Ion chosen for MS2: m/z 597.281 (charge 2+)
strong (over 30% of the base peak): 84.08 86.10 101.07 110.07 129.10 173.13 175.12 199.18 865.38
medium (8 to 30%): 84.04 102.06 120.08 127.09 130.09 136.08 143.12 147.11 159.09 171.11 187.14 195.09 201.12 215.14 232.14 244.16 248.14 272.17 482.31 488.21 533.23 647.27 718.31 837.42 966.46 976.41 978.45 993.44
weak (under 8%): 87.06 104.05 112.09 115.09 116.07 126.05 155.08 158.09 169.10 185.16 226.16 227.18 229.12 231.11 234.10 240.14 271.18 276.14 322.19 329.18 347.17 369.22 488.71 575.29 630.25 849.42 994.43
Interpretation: SIQFANGEDGR
Probability correct: 99%
Molecular formula: C49H76N16O19
Share of listed intensity explained: 52%
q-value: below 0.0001
Protein match: Cytochrome P450 20A1 (DPMN_065810, A0A9D3YXV1)
Position in protein: 112-122
Precursor neutral mass: 1192.547 Da
Residues whose order the peaks leave open: S1-I2, G7-E8
Matched peaks:
86.10: immonium L/I
173.13: a2
101.07: immonium Q
175.12: y1
865.38: y8
718.31: y7
232.14: y2
120.08: immonium F
201.12: b2
84.04: immonium E-H2O
647.27: y6
993.44: y9
488.21: y9-H2O++
976.41: y9-NH3
102.06: immonium E
533.23: y5
248.14: int(QF-CO)
488.71: y9-NH3++
329.18: b3
112.09: immonium R-NH3
347.17: y3
158.09: y1-NH3
87.06: immonium N
630.25: y6-NH3
276.14: int(QF)

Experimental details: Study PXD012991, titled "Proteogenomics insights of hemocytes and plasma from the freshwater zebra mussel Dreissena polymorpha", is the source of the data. The sample originates from Dreissena polymorpha. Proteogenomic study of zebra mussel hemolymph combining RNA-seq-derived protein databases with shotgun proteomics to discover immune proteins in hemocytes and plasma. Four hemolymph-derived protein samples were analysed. Cleaved with trypsin. Measurements were performed with Q Exactive as the instrument.